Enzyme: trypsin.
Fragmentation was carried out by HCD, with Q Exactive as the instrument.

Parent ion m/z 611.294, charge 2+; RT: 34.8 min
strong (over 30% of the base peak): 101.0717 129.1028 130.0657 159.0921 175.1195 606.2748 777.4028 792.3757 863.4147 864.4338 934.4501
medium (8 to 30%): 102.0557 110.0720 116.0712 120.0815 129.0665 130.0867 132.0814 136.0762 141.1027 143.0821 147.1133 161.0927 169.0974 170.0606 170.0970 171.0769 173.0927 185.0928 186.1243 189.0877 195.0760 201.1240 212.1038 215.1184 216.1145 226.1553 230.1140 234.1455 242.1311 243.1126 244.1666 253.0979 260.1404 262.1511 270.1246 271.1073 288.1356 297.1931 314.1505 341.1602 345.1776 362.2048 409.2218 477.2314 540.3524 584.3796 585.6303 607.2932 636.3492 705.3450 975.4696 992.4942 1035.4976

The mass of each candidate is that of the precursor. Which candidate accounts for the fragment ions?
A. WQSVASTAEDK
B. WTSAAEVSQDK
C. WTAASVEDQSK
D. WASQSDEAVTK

Choose C, WTAASVEDQSK.

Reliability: confident
Assigned peaks: [(101.0717, "immonium Q"), (102.0557, "immonium E"), (129.1028, "y1-H2O"), (130.0867, "y1-NH3"), (147.1133, "y1"), (159.0921, "immonium W"), (212.1038, "int(AAS-H2O)"), (230.1140, "int(AAS)"), (234.1455, "y2"), (260.1404, "a2"), (270.1246, "b2-H2O"), (288.1356, "b2"), (341.1602, "b3-H2O"), (345.1776, "y3-NH3"), (362.2048, "y3"), (477.2314, "y4"), (606.2748, "y5"), (705.3450, "y6"), (792.3757, "y7"), (863.4147, "y8"), (934.4501, "y9"), (1035.4976, "y10")]